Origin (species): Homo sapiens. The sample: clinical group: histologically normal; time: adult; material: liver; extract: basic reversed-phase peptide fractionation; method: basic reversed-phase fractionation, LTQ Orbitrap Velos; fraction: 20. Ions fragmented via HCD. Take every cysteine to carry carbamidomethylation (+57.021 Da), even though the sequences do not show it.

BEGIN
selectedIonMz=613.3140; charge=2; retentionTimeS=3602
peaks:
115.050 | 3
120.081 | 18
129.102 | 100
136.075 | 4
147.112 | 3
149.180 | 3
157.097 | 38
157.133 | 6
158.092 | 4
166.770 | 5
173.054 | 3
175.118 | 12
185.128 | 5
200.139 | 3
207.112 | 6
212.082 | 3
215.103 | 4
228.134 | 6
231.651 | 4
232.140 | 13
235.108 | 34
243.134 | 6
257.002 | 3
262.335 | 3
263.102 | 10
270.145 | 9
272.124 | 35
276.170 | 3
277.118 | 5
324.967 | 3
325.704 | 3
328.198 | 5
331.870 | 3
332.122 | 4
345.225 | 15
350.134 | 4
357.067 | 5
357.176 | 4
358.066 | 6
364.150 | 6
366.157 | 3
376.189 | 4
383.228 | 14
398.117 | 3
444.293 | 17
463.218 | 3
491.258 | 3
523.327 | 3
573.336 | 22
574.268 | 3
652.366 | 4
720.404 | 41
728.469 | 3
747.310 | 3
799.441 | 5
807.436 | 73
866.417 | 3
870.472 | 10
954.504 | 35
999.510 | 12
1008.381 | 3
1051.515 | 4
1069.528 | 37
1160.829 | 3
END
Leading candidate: GVDFSFEVIGR
Assignment confidence: secure, 99%
Mods: none | Calculated mass: 1224.6139 Da | Intensity explained: 76% | Bond coverage: 9 of 10
Peak annotations:
Imm-F	120.081
a2	129.102
b2	157.097
y1-NH3	158.092
y1	175.118
internal FS-CO	207.112
internal VD	215.103
y2	232.140
internal FS	235.108
internal DF	263.102
b3	272.124
internal FE	277.118
y3-NH3	328.198
internal DFS-H2O	332.122
y3	345.225
internal DFS	350.134
internal SFE	364.150
internal FEV	376.189
y4	444.293
internal SFEV	463.218
y5	573.336
y6	720.404
y7	807.436
y8	954.504
b10	1051.515
y9	1069.528